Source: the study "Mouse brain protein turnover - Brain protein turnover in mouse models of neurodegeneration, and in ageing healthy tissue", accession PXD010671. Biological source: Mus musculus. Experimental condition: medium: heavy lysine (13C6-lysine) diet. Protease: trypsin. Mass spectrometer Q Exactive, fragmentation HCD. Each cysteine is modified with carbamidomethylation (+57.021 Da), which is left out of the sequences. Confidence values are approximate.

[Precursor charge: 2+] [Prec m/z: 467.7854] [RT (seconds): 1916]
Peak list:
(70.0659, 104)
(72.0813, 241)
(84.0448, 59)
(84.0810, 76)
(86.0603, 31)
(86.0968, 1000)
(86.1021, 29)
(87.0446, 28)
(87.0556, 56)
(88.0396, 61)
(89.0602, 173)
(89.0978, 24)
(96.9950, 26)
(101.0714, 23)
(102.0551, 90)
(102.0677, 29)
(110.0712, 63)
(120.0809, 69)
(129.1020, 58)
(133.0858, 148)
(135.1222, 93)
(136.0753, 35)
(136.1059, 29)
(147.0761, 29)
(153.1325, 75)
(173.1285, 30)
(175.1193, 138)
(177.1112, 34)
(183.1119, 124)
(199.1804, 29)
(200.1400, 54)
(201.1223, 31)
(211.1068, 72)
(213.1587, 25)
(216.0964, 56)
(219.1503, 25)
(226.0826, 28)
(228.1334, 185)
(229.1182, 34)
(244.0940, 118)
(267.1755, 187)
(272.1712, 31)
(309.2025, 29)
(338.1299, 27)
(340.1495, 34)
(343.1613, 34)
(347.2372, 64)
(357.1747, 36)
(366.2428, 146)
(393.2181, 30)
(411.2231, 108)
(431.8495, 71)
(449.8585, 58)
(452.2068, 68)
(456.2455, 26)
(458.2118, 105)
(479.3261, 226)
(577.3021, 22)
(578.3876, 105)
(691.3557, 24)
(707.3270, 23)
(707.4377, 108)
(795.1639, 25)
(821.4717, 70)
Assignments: y1 +K[Label:13C(6)] 153.13, y2 +N 267.18, y3 +V 366.24, y4 +I 479.33, y5 +V 578.39, y6 +E 707.44, y7 +N 821.47, b2 +LN 228.13, b3 +E 357.17, b4 +V 456.25, y1-H2O 135.12, y1-NH3 136.11, b2-NH3 211.11, b3-NH3 340.15, a2 200.14, int(EV-CO) 201.12, int(VI) 213.16, int(NE-CO) 216.10, int(NE-H2O) 226.08, int(EV) 229.12, int(NE) 244.09, int(NEV) 343.16, imm V 72.08, imm E-H2O 84.04, imm L/I 86.10, imm N 87.06, imm E 102.06
Peptide call: LNEVIVNK[Label:13C(6)] - secure
Modifications: a heavy SILAC label on K8; Monoisotopic mass: 933.5591 Da; Precursor error: -3.0 ppm; Intensity explained: 61%; Backbone bonds with an ion: 7 of 7; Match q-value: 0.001; Neutral mass: 933.556 Da